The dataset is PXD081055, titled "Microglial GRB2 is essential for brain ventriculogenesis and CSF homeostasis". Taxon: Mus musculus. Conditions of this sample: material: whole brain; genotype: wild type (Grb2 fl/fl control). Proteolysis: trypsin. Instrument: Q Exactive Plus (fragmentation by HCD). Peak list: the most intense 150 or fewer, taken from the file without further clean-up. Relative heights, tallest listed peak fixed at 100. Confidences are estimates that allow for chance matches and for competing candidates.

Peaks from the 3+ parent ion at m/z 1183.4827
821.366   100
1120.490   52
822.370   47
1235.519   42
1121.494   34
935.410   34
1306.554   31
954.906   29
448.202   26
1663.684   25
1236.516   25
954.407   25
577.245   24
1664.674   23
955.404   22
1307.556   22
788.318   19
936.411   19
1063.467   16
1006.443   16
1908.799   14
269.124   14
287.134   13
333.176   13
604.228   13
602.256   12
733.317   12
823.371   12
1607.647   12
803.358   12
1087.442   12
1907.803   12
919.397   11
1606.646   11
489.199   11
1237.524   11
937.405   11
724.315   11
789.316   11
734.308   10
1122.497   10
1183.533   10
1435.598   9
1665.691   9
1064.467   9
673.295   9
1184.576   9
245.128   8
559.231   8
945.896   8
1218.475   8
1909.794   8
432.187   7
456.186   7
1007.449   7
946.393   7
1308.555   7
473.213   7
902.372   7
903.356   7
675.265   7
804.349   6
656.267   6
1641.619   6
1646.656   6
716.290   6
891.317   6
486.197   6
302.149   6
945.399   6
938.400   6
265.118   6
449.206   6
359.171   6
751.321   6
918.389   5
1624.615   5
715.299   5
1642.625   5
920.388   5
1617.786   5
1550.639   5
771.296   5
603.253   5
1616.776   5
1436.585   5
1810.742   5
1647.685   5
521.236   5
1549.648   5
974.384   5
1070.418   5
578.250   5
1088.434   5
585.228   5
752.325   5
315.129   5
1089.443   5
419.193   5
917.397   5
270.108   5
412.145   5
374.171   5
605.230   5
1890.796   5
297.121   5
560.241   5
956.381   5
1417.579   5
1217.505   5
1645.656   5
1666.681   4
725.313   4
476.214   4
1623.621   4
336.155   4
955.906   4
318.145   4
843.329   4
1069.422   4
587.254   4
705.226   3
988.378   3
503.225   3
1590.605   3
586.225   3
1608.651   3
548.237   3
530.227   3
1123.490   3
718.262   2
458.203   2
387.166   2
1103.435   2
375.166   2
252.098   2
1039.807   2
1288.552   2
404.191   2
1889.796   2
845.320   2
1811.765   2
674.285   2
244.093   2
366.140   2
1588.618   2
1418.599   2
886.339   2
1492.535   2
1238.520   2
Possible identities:
#1 GQTYATEWSDDESGNPFGGNEAN(+0.98)GGANPFEDDAK (confidence 99%)
Mods: deamidation on N23; Theoretical neutral mass: 3547.4196 Da; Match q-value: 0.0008; Protein: Protein kinase C and casein kinase substrate in neurons protein 1 (Pacsin1, Q61644); Taxon: Mus musculus; Observed mass: 3547.426 Da
What each peak is: 244.093 -> NE internal; 245.128 -> PF internal; 265.118 -> TY internal; 269.124 -> b3-H2O; 270.108 -> b3-NH3; 287.134 -> b3; 297.121 -> NEA-H2O internal; 302.149 -> PFG internal; 315.129 -> NEA internal; 318.145 -> TYA-H2O internal; 333.176 -> y3; 336.155 -> TYA internal; 359.171 -> NPF internal; 374.171 -> PFE internal; 432.187 -> b4-H2O; 448.202 -> y4; 449.206 -> y4 isotope; 473.213 -> PFGGN internal; 489.199 -> PFED internal; 503.225 -> b5-H2O; 521.236 -> b5; 559.231 -> y5-H2O; 577.245 -> y5; 578.250 -> y5 isotope; 602.256 -> PFGGNE internal; 604.228 -> PFEDD internal; 605.230 -> PFEDD internal isotope; 675.265 -> PFEDDA internal; 724.315 -> y6; 725.313 -> y6 isotope; 733.317 -> b7-H2O; 751.321 -> b7; 752.325 -> b7 isotope; 803.358 -> y7-H2O; 804.349 -> y7-NH3; 821.366 -> y7; 822.370 -> y7 isotope; 823.371 -> y7 2nd isotope; 917.397 -> y8-H2O; 918.389 -> y8-NH3; 919.397 -> b8-H2O; 920.388 -> b8-NH3; 935.410 -> y8; 936.411 -> y8 isotope; 945.399 -> y19-H2O^2; 945.896 -> y19-NH3^2; 946.393 -> y19-NH3^2 isotope; 954.407 -> y19^2; 954.906 -> y19^2 isotope; 955.404 -> y19^2 2nd isotope; 955.906 -> y19^2 3rd isotope; 1006.443 -> y9; 1007.449 -> y9 isotope; 1063.467 -> y10; 1064.467 -> y10 isotope; 1120.490 -> y11; 1121.494 -> y11 isotope; 1122.497 -> y11 2nd isotope; 1217.505 -> y12-H2O; 1218.475 -> y12-NH3; 1235.519 -> y12; 1236.516 -> y12 isotope; 1237.524 -> y12 2nd isotope; 1238.520 -> y12 3rd isotope; 1288.552 -> y13-H2O; 1306.554 -> y13; 1307.556 -> y13 isotope; 1308.555 -> y13 2nd isotope; 1417.579 -> y14-H2O; 1435.598 -> y14; 1549.648 -> y15; 1550.639 -> y15 isotope; 1606.646 -> y16; 1607.647 -> y16 isotope; 1608.651 -> y16 2nd isotope; 1623.621 -> b15-H2O; 1624.615 -> b15-NH3; 1641.619 -> b15; 1642.625 -> b15 isotope; 1645.656 -> y17-H2O; 1646.656 -> y17-NH3; 1663.684 -> y17; 1664.674 -> y17 isotope; 1665.691 -> y17 2nd isotope; 1666.681 -> y17 3rd isotope; 1810.742 -> y18; 1889.796 -> y19-H2O; 1890.796 -> y19-NH3; 1907.803 -> y19; 1908.799 -> y19 isotope; 1909.794 -> y19 2nd isotope